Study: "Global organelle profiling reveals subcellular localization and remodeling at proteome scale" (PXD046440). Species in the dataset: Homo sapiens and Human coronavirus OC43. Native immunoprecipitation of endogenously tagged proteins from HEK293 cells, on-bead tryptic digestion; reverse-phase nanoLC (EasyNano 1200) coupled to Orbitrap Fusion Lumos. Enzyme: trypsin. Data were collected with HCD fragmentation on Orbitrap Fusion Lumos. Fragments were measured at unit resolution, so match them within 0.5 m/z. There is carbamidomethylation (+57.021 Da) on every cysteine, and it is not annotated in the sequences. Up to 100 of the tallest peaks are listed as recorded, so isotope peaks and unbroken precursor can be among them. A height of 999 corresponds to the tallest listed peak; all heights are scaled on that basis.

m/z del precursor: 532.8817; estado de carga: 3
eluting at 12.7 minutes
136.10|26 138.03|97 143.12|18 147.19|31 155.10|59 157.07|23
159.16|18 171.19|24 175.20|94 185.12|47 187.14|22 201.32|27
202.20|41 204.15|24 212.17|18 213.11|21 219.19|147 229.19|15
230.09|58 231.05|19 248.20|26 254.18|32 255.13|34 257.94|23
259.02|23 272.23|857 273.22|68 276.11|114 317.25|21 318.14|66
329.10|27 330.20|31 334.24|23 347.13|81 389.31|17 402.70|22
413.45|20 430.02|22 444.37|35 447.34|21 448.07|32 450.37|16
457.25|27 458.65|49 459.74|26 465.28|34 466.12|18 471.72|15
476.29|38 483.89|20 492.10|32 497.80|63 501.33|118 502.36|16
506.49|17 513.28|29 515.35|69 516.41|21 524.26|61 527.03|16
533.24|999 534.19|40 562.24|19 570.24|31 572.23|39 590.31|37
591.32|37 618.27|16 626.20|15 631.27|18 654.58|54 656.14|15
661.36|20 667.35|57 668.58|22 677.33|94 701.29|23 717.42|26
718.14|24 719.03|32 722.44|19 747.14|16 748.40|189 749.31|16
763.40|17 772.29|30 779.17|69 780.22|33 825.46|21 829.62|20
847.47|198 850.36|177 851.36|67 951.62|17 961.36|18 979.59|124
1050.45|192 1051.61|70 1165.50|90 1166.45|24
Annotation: imm(Y) at 136.10, y1+ at 175.20, a2+ at 248.20, y2-H2O+ at 254.18, y2+ at 272.23, b2+ at 276.11, b3-H2O+ at 329.10, b3+ at 347.13, b4+ at 476.29, b10-H2O++ at 515.35, b10++ at 524.26, y12++ at 661.36, y13++ at 719.03, y9+ at 1050.45, y9+ M+1 at 1051.61
Putative peptide: CDAEAGRGDDYDPR
Reliability: 0.99
Modifications: only the fixed ones
Molecular formula: C62H93N21O27S
Precursor mass error: -2.4 ppm
Explained intensity: 28%
Backbone bonds with an ion: 8 of 13
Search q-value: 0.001
Protein match: E3 ubiquitin-protein ligase MYCBP2 (MYCBP2, O75592)
Protein positions: 4558-4571
Taxon: Homo sapiens